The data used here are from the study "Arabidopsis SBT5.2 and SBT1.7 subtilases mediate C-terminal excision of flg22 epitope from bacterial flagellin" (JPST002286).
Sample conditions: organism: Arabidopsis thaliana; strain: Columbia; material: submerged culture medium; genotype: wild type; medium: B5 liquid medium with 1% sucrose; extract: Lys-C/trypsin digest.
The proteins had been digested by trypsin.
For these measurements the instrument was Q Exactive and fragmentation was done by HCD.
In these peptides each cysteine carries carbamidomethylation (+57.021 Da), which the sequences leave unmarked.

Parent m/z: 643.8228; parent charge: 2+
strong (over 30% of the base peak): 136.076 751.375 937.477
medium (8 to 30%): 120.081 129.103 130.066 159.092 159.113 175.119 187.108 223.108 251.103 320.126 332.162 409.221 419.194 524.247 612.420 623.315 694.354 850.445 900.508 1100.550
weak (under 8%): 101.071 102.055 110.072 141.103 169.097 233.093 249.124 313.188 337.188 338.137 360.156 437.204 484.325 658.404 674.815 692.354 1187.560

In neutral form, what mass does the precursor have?
Applying (m/z − 1.00728) × 2 yields 1285.631 Da.

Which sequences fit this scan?
VSYSVGAVDFSR (99%)

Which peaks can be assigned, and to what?
Imm-Y at 136.076, y7 at 751.375, y9 at 937.477, y3 at 409.221, y8 at 850.445, Imm-F at 120.081, b2 at 187.108, b4-H2O at 419.194, a2 at 159.113, internal SYS-H2O at 320.126, internal SY-CO at 223.108, internal SY at 251.103, y6 at 694.354, b3-H2O at 332.162, y1 at 175.119, y5 at 623.315, y4 at 524.247, y10 at 1100.550, internal SYS at 338.137, internal SY-H2O at 233.093, b2-H2O at 169.097, b4 at 437.204

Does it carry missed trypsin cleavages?
No, none.